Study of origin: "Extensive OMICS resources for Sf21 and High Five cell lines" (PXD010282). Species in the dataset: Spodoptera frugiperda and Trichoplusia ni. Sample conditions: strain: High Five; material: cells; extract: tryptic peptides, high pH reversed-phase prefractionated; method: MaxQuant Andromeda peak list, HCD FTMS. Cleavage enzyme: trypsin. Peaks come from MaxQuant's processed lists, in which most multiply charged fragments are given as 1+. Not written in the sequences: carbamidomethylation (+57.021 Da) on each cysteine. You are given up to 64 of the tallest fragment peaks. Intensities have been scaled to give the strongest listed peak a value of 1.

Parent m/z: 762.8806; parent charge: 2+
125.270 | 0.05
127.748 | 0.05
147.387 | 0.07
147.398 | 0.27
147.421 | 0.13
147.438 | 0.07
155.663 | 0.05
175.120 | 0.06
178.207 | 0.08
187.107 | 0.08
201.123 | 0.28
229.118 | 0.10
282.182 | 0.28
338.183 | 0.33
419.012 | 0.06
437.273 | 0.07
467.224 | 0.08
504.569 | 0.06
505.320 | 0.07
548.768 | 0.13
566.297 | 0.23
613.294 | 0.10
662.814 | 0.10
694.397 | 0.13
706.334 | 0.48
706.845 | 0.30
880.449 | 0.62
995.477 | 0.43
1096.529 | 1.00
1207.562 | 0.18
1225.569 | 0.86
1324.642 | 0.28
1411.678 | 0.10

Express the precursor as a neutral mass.
The value is 1523.747 Da, the product of (m/z − 1.00728) and 2.

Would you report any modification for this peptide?
The answer is no.

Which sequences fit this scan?
* ISVETDGEKVEYR	99%

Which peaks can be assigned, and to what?
- y(1), 175.120
- int(SV), 187.107
- b(2), 201.123
- int(VE), 229.118
- b(3)-H2O, 282.182
- y(2), 338.183
- y(3), 467.224
- y(9)^2+, 548.768
- y(4), 566.297
- y(10)^2+, 613.294
- y(11)^2+, 662.814
- y(5), 694.397
- y(12)^2+, 706.334
- y(7), 880.449
- y(8), 995.477
- y(9), 1096.529
- y(10)-H2O, 1207.562
- y(10), 1225.569
- y(11), 1324.642
- y(12), 1411.678

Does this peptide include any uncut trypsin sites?
1 missed, following K9.

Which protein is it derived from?
rRNA 2'-O-methyltransferase fibrillarin (LOC113505088, A0A7E5WRK5, Trichoplusia ni), residues 129 to 141.